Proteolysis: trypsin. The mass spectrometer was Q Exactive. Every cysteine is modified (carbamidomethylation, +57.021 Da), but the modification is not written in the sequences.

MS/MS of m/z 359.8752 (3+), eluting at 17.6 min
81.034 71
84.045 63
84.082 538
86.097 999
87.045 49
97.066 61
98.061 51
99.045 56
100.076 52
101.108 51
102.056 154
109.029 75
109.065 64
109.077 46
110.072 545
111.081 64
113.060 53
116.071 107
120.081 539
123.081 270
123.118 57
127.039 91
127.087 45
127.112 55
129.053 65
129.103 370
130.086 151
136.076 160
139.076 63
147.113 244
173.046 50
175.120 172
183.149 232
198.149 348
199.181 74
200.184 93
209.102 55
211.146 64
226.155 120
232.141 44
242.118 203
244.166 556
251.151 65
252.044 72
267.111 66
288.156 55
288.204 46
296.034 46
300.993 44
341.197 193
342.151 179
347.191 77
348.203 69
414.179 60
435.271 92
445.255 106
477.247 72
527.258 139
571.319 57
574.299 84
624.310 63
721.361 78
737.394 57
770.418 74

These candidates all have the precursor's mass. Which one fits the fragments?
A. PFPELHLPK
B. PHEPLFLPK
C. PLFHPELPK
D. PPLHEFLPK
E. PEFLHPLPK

Option D, PPLHEFLPK. Ion types: b and y; matched: 3 for A, 4 for B, 4 for C, 6 for D and 4 for E.

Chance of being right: 99%
Matched peaks: 84.045 is E-H2O immonium; 84.082 is K-NH3 immonium; 86.097 is L/I immonium; 101.108 is K immonium; 102.056 is E immonium; 110.072 is H immonium; 120.081 is F immonium; 129.103 is y1-H2O; 130.086 is y1-NH3; 147.113 is y1; 226.155 is y2-H2O; 244.166 is y2; 348.203 is internal PLH; 414.179 is internal HEF; 445.255 is b4; 477.247 is internal PLHE; 527.258 is internal LHEF; 574.299 is b5; 624.310 is internal PLHEF; 721.361 is b6; 737.394 is internal PLHEFL; 770.418 is y6